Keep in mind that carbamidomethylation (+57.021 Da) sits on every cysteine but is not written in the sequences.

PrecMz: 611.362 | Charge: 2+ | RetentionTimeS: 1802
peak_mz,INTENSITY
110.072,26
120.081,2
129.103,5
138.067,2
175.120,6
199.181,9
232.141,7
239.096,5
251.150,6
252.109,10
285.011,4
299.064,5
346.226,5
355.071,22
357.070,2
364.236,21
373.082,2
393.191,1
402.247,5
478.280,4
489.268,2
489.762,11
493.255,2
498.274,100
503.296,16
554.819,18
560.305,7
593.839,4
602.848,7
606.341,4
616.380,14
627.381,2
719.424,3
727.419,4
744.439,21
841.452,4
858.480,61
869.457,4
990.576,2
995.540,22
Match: ILHNQITGIGR
Certainty: high
Modified residues: none
Elemental formula: C53H92N18O15
Explained intensity: 86%
Bond coverage: 9 of 10
Protein: Podocan (PODN, Q7Z5L7)
Protein positions: 387-397
Measured neutral mass: 1220.709 Da
Residues whose order the peaks leave open: G8-I9
Peak assignments: y1 = 175.120, y2 = 232.141, y4 = 402.247, y5 = 503.296, y6 = 616.380, y7 = 744.439, y8 = 858.480, y9 = 995.540, y9^2 = 498.274, y10^2 = 554.819, b3 = 364.236, b4 = 478.280, b5 = 606.341, b6 = 719.424, b9 = 990.576, y7-NH3 = 727.419, y8-NH3 = 841.452, y9-H2O^2 = 489.268, y9-NH3^2 = 489.762, b3-H2O = 346.226, a2 = 199.181, parent-NH3^2 = 602.848, int LH = 251.150, int HN = 252.109, int LHNQ = 493.255, immonium H = 110.072

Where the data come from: This one is from Homo sapiens. Fragmentation technique: HCD.